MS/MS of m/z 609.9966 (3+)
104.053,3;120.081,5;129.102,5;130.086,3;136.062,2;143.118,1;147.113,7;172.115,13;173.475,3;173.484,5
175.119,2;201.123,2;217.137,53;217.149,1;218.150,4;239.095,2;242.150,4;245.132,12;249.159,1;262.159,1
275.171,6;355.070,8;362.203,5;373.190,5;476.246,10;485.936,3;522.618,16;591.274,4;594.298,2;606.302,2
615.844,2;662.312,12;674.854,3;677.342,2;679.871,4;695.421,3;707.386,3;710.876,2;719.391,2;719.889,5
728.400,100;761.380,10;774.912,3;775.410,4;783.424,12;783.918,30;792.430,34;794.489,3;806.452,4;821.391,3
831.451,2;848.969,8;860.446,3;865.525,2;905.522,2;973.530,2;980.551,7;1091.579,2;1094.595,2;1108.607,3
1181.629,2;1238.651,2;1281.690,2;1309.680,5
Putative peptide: MIQPQTRLVVADNSGAK [confident]
PTMs: none
Theoretical neutral mass: 1826.9673 Da
Precursor mass error: +0.4 ppm
Marked peaks:
immonium M	104.053
y1-H2O	129.102
y1-NH3	130.086
y1	147.113
y2-NH3	201.123
a2	217.137
y2	218.150
int. IQ	242.150
b2	245.132
y3	275.171
y4	362.203
b3	373.190
y5	476.246
y14+++	485.936
y6	591.274
y12++	615.844
y7	662.312
y13++	679.871
int. PQTRLV	695.421
y14-H2O++	719.391
y14-NH3++	719.889
y14++	728.400
y8	761.380
y15-H2O++	783.424
y15-NH3++	783.918
y15++	792.430
y16++	848.969
y9	860.446
y10	973.530

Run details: The biological source of the sample is Alicyclobacillus acidoterrestris. Experimental condition: material: cells; medium: AAM medium. For digestion, trypsin was used. How were the spectra acquired? On Q Exactive HF, using HCD.